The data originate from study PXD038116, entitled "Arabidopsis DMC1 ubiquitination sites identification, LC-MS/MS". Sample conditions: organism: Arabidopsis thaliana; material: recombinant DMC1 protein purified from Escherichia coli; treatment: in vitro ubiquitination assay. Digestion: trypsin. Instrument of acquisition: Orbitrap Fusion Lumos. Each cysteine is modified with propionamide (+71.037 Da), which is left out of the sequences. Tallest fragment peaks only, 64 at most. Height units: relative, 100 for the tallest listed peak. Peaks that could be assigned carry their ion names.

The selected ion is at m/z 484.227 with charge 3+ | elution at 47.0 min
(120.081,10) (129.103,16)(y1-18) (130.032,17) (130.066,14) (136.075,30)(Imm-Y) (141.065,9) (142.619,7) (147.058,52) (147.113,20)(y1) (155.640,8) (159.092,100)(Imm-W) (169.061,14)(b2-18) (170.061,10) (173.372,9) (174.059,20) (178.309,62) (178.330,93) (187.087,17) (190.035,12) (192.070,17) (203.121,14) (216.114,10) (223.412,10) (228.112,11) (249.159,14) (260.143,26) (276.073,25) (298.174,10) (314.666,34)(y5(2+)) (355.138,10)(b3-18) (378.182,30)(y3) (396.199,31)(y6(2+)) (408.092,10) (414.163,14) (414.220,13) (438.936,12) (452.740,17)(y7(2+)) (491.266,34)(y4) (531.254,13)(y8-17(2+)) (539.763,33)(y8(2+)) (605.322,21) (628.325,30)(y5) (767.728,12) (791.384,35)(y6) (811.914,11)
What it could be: {"EGWCLYHLGCK": "near certain"}
Elemental formula: C65H95N17O17S2
Monoisotopic mass: 1449.6533 Da
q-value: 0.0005
Observed mass: 1449.659 Da